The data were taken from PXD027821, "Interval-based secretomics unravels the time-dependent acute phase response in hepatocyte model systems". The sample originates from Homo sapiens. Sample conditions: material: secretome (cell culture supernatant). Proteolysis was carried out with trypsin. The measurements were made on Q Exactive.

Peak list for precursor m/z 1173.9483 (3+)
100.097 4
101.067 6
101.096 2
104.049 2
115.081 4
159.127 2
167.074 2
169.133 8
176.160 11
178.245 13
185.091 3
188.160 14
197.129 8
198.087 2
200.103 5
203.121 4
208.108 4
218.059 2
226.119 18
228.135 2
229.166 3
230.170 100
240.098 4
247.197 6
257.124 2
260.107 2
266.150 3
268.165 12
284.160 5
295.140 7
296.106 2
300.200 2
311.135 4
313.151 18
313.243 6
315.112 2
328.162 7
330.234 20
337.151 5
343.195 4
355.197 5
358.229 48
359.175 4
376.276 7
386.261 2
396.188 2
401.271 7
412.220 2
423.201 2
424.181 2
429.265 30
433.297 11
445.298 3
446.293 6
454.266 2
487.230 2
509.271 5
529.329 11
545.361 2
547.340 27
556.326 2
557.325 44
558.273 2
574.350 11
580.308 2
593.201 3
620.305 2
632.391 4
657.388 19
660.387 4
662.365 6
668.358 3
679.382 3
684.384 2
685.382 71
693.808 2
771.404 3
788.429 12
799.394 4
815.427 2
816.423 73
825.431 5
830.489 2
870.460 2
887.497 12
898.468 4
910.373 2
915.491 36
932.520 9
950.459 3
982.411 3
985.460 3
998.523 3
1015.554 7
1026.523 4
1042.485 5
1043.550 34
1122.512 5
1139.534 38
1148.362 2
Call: [TMT6plex]-QAQQMVQPQSPVAVSQSK[TMT6plex]PGC[Carbamidomethyl]YDNGK[TMT6plex]
Confidence: very strong, 99%
Competing matches: n/a
Molecular formula: C142[13C]12H250N39[15N]3O47S2
Calculated mass: 3518.8219 Da
Error: +0.3 ppm
Explained intensity: 81%
Bonds covered: 15 of 25
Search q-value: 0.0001
From protein: Fibronectin (FN1, P02751)
Protein positions: 32-57
Species: Homo sapiens
Precursor neutral mass: 3518.823 Da
Order taken from the database: P8-K18
Matched peaks: 169.133 PV-CO internal | 185.091 SP internal | 197.129 PV internal | 200.103 AQ internal | 218.059 GC[Carbamidomethyl] internal | 226.119 QP internal | 228.135 VQ internal | 230.170 intact tag | 257.124 QQ internal | 260.107 QM internal | 266.150 SPV-H2O internal | 268.165 PVA internal | 284.160 SPV internal | 295.140 PQS-H2O internal | 313.151 PQS internal | 315.112 PGC[Carbamidomethyl] internal | 328.162 AQQ internal | 330.234 a1 | 355.197 SPVA internal | 358.229 b1 | 359.175 QMV internal | 376.276 y1 | 401.271 a2 | 412.220 QSPV internal | 429.265 b2 | 433.297 y2 | 445.298 SK[TMT6plex] internal | 454.266 PVAVS internal | 487.230 QQMV internal | 509.271 PQSPV internal | 529.329 a3 | 547.340 y3 | 557.325 b3 | 580.308 PQSPVA internal | 593.201 PGC[Carbamidomethyl]YD internal | 657.388 a4 | 660.387 SQSK[TMT6plex] internal | 662.365 y4 | 668.358 b4-NH3 | 685.382 b4 | 788.429 a5 | 799.394 b5-NH3 | 816.423 b5 | 825.431 y5 | 887.497 a6 | 898.468 b6-NH3 | 915.491 b6 | 985.460 y6 | 1015.554 a7 | 1026.523 b7-NH3 | 1042.485 y7 | 1043.550 b7 | 1122.512 y8-NH3 | 1139.534 y8